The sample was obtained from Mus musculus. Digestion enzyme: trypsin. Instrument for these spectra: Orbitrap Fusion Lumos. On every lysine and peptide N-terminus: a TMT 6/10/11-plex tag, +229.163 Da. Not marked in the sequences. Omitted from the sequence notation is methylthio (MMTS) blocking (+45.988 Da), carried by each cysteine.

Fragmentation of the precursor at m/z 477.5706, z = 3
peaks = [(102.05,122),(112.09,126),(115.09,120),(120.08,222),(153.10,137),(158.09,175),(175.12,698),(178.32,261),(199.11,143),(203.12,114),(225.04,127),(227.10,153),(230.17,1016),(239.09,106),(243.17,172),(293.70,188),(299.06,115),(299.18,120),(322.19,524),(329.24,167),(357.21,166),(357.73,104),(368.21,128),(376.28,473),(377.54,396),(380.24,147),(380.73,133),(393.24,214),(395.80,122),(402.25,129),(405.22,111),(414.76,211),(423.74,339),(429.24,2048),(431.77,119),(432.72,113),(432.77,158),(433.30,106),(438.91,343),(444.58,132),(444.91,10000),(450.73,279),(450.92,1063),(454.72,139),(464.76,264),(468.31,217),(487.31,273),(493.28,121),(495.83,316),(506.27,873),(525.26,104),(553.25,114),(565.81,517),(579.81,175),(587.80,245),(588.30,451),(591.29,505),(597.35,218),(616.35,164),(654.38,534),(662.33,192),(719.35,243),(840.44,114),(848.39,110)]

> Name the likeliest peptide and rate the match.
VREGADAT[Phospho]FR [99%]

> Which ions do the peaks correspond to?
{"precursor-H3PO4³⁺": 444.91, "b6²⁺": 429.24, "tag ion": 230.17, "b8-H3PO4²⁺": 506.27, "y1": 175.12, "b4-NH3": 654.38, "y2": 322.19, "y5-H3PO4": 591.29, "b7²⁺": 464.76, "y7-H3PO4": 719.35, "Imm-F": 120.08, "b3-NH3": 597.35, "b2-NH3": 468.31, "y6-H3PO4": 662.33, "b9-H3PO4²⁺": 579.81, "y1-NH3": 158.09, "b2²⁺": 243.17, "b1": 329.24, "Imm-R-NH3": 112.09, "Imm-E": 102.05, "b3-NH3²⁺": 299.18, "y3-H3PO4²⁺": 203.12, "b6-NH3": 840.44, "y3-H3PO4": 405.22, "y8-H3PO4": 848.39}

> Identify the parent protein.
Obscurin (Obscn, A2AAJ9), residues 120 to 129.

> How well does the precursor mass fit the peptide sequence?
The mass error is -1.3 ppm, as the calculated m/z is 477.5712.

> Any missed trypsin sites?
Total missed: 1 (after R2).